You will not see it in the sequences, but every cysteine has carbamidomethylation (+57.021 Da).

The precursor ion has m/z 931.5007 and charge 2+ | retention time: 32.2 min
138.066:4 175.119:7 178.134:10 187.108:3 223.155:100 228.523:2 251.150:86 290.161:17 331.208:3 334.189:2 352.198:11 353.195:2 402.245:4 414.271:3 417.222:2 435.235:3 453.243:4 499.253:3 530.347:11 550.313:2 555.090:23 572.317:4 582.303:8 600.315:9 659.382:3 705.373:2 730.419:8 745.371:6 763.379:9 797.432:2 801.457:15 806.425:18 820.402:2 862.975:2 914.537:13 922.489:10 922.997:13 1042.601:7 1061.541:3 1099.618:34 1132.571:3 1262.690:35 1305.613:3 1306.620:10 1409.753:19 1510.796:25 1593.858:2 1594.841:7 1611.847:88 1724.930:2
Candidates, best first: {"HITTFYGQLAAEKAGVR": "99%"}
Chemical formula: C84H132N24O24; Calculated mass: 1860.9846 Da; Mass error: +1.2 ppm; Bond coverage: 15 of 16; Species: Caulobacter vibrioides; Order not fixed by the main ion series: G15-V16
Identified fragments:
m/z 223.155: a(2)
m/z 1611.847: y(15)
m/z 251.150: b(2)
m/z 1262.690: y(12)
m/z 1099.618: y(11)
m/z 1510.796: y(14)
m/z 1409.753: y(13)
m/z 806.425: y(15) 2+
m/z 801.457: y(8)
m/z 914.537: y(9)
m/z 922.997: parent-NH3 2+
m/z 530.347: y(5)
m/z 352.198: b(3)
m/z 922.489: parent-H2O 2+
m/z 600.315: b(5)
m/z 763.379: b(6)
m/z 582.303: b(5)-H2O
m/z 730.419: y(7)
m/z 1042.601: y(10)
m/z 175.119: y(1)
m/z 745.371: b(6)-H2O
m/z 453.243: b(4)
m/z 572.317: a(5)
m/z 402.245: y(4)
m/z 435.235: b(4)-H2O
m/z 659.382: y(6)
m/z 1132.571: b(10)
m/z 1061.541: b(9)
m/z 331.208: y(3)
m/z 1724.930: y(16)
m/z 334.189: b(3)-H2O
m/z 862.975: y(16) 2+
m/z 797.432: y(15)-H2O 2+
m/z 705.373: y(13) 2+
m/z 820.402: b(7)
m/z 550.313: y(11) 2+

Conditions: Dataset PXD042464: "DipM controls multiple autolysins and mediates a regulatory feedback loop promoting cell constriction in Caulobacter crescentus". The sample originates from Caulobacter vibrioides. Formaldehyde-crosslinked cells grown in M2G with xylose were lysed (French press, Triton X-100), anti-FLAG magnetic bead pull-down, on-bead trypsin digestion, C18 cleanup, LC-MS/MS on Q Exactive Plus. Sample conditions: strain: NA1000 derivative; material: cells; extract: anti-FLAG co-immunoprecipitation after formaldehyde crosslinking. Enzyme used for proteolysis: trypsin. Fragment spectra were generated by HCD and measured on Q Exactive Plus.